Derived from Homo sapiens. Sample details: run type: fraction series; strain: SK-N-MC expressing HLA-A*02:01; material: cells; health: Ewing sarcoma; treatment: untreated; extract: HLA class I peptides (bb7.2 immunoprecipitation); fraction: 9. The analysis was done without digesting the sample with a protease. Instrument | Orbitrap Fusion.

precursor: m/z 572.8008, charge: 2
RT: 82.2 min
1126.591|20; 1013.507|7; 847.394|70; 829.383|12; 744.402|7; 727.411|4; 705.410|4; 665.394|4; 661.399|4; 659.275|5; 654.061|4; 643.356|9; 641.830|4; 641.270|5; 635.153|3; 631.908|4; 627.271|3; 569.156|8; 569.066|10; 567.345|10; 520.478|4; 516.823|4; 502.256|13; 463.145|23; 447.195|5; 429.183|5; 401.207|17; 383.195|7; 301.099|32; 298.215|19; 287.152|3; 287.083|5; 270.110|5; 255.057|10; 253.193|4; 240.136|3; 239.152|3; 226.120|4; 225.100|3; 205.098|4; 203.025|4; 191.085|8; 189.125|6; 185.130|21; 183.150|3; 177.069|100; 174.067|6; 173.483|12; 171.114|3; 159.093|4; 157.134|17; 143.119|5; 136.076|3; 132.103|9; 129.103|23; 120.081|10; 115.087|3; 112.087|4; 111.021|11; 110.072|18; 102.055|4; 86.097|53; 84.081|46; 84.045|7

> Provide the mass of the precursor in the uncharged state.
1143.587 Da; that is (m/z − 1.00728) times 2.

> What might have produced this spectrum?
* ALLPTM(ox)TPDGL (prob. 99%)

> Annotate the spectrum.
y1 132.103, y2 189.125, y4 401.207, y5 502.256, y8 847.394, b2 185.130, b3 298.215, b6 643.356, b7 744.402, b10 1013.507, y2-H2O 171.114, y4-H2O 383.195, y8-H2O 829.383, a2 157.134, internal-PDG 270.110, internal-PTM(ox)T 447.195, internal-PTM(ox)TPD 659.275, imm. L/I 86.097

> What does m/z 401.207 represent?
m/z: 401.207 | Ion: y4 | Description: the last 4 residues (PDGL), charge 1+

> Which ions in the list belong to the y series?
y1, y2, y4, y5 and y8.